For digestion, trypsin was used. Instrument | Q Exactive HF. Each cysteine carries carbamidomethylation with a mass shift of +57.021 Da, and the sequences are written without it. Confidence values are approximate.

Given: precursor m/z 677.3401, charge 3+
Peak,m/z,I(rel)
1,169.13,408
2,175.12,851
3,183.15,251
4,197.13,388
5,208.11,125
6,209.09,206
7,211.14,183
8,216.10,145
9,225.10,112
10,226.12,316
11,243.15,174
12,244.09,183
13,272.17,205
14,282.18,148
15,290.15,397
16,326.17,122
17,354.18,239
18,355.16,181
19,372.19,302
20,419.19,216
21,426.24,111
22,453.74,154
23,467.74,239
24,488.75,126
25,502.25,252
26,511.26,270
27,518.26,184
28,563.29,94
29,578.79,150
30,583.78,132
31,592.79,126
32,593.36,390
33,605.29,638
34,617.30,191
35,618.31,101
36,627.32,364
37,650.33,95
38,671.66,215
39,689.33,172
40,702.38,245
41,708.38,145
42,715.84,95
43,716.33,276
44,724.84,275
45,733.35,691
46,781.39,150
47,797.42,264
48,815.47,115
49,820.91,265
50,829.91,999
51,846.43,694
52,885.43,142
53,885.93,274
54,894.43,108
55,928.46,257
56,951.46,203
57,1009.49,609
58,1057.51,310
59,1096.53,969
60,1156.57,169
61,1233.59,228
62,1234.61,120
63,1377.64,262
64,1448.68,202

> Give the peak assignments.
175.12 (y(1)), 183.15 (int. PL-CO), 211.14 (int. PL), 216.10 (int. QS), 225.10 (int. SH), 226.12 (b(2)-NH3), 243.15 (b(2)), 244.09 (int. NE), 282.18 (int. PLA), 290.15 (y(2)), 354.18 (b(3)-H2O), 355.16 (b(3)-NH3), 372.19 (b(3)), 419.19 (y(3)), 426.24 (int. PLAGS), 467.74 (b(9)^2), 502.25 (b(10)-H2O^2), 511.26 (b(10)^2), 518.26 (y(4)), 563.29 (int. PLAGSH), 583.78 (b(11)-H2O^2), 592.79 (b(11)^2), 605.29 (y(5)), 617.30 (y(10)^2), 671.66 (prec-NH3^3), 689.33 (y(12)^2), 715.84 (y(13)-H2O^2), 716.33 (y(6)-NH3), 724.84 (y(13)^2), 733.35 (y(6)), 781.39 (y(14)^2), 797.42 (b(8)), 820.91 (y(15)-H2O^2), 829.91 (y(15)^2), 846.43 (y(7)), 885.43 (y(16)-H2O^2), 885.93 (y(16)-NH3^2), 894.43 (y(16)^2), 951.46 (y(17)^2), 1009.49 (y(8)), 1096.53 (y(9)), 1233.59 (y(10)), 1377.64 (y(12)), 1448.68 (y(13))

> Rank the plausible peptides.
* KNEPLAGSHSYLQSVEDR (very strong, 99%)

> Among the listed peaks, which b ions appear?
b2, b3, b8, b9, b10 and b11.

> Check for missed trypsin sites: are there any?
1 missed, following K1.